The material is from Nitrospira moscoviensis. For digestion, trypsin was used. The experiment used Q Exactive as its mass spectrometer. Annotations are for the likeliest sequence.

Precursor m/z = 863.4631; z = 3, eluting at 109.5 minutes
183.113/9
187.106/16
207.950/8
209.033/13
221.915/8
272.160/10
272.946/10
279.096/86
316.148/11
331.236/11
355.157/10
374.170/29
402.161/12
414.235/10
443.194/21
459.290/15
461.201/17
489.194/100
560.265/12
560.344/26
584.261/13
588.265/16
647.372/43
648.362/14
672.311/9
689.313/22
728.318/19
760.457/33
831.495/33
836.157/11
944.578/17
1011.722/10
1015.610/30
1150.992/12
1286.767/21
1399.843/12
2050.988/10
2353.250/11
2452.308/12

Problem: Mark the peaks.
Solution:
ion	m/z
a2	183.113
y6-NH3 2+	272.160
int(YD)	279.096
int(DVT)	316.148
y3	331.236
b3	374.170
y5	459.290
a4	461.201
b4	489.194
y6	560.344
b5	588.265
y7	647.372
b6	689.313
b7-H2O	728.318
y8	760.457
y9	831.495
y10	944.578
y11	1015.610
y14	1286.767
y15	1399.843

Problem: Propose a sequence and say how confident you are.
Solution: [Gln->pyro-Glu]-QVYDVTGAGDTVIGTLALALSTGAAIK
Estimated confidence: almost certain